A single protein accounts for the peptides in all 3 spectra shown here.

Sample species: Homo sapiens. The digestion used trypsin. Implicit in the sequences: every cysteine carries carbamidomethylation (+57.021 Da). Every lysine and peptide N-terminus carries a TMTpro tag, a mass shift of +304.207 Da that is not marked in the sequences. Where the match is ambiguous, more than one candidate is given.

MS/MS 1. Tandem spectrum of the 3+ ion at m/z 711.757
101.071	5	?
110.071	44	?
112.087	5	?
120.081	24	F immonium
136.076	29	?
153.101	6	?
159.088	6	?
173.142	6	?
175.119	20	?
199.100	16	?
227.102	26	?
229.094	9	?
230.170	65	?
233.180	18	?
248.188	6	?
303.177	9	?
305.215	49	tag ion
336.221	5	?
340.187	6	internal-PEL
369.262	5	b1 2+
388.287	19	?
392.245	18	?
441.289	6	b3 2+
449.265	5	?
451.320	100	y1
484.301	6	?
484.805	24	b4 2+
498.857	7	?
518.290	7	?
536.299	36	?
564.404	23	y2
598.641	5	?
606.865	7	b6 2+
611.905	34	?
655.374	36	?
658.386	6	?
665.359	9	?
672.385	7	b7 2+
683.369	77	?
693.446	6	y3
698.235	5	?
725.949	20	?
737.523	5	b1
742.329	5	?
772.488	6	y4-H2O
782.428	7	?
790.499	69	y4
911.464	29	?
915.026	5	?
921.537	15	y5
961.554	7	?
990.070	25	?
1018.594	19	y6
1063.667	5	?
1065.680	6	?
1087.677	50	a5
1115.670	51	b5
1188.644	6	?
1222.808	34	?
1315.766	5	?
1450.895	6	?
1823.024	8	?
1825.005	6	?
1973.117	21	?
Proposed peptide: KSGSFPMPELK (confidence 99%)

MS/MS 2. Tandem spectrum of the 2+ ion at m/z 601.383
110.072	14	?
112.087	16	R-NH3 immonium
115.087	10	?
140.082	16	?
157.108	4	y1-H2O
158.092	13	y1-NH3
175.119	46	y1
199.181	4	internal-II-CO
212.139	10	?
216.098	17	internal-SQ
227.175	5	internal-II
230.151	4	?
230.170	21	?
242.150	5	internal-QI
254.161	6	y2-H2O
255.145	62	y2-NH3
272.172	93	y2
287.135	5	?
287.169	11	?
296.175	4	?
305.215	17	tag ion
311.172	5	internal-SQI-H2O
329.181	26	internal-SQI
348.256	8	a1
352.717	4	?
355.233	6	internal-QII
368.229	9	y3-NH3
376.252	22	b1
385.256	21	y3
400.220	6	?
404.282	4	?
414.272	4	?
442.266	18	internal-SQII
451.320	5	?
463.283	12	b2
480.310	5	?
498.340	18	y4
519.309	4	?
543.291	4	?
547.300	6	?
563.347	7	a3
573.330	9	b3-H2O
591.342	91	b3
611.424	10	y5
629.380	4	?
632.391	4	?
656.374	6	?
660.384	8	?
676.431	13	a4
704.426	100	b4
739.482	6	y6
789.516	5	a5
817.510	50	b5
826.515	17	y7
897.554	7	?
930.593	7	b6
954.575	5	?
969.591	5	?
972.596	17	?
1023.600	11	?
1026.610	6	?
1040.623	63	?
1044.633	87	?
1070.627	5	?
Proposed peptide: ASQIIIPR (confidence 99%)

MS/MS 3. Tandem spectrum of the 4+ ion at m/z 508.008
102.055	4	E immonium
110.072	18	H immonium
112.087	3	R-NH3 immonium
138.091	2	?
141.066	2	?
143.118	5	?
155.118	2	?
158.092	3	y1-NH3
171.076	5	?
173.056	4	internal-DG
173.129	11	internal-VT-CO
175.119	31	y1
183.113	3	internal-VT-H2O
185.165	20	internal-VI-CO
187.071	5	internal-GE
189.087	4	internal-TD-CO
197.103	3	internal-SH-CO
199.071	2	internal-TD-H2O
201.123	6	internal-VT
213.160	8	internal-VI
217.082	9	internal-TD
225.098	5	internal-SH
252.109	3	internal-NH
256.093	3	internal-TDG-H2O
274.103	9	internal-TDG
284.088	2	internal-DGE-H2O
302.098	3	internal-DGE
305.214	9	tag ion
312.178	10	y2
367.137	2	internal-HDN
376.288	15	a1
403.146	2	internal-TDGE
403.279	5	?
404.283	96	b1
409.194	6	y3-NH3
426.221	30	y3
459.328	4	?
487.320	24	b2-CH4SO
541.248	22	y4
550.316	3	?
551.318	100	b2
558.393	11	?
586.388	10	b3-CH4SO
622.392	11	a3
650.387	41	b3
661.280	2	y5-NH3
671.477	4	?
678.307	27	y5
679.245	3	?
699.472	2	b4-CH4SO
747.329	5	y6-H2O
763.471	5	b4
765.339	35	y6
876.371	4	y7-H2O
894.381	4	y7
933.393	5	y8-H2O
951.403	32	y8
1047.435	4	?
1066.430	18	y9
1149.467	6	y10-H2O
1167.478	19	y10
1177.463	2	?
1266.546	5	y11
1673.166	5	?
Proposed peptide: VM[Oxidation]VIVTDGESHDNHR (confidence 99%)

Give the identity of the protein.
Integrin alpha-1 (ITGA1, P56199).

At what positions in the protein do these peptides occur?
VMVIVTDGESHDNHR (275-289), ASQIIIPR (410-417), KSGSFPMPELK (991-1001).

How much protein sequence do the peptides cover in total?
34 of 1179 residues covered (3%).